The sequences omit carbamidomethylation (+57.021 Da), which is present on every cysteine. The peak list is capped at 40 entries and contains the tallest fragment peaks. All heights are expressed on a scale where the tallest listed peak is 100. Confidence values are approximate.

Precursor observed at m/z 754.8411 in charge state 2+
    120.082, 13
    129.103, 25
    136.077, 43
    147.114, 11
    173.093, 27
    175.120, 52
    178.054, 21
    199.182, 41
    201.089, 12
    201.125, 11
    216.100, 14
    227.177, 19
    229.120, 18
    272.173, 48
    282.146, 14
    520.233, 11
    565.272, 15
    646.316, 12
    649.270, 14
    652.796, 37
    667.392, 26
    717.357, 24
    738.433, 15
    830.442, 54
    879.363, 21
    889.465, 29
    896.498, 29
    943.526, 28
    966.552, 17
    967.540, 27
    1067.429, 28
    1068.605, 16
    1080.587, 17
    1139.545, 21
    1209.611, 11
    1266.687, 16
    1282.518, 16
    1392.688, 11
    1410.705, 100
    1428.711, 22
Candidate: LLSQGMTEEEEDK (99%)
Modifications: none; Molecular formula: C61H101N15O27S; Calculated mass: 1507.6712 Da; Precursor mass error: -2.4 ppm; Intensity explained: 19%; Backbone bonds with an ion: 6 of 12; From protein: Phosphoinositide 3-kinase regulatory subunit 4 (PIK3R4, Q99570); Protein positions: 774-786; Residues the ladder does not order: S3-Q4, G5-M6, T7-E8, E10-D12
Assigned peaks: y1-H2O (129.10); y1 (147.11); a2 (199.18); b2 (227.18); y4 (520.23); y5 (649.27); y7 (879.36); y9 (1067.43); y11 (1282.52)

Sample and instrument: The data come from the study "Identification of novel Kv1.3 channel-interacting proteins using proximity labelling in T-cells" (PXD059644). Sampled organism(s): Homo sapiens. Sample details: strain: Jurkat clone E6-1; material: cells; medium: RPMI-1640 with 10% FBS. The protease here was trypsin. The mass spectrometer was Q Exactive. Peaks come from MaxQuant's processed lists, in which most multiply charged fragments are given as 1+.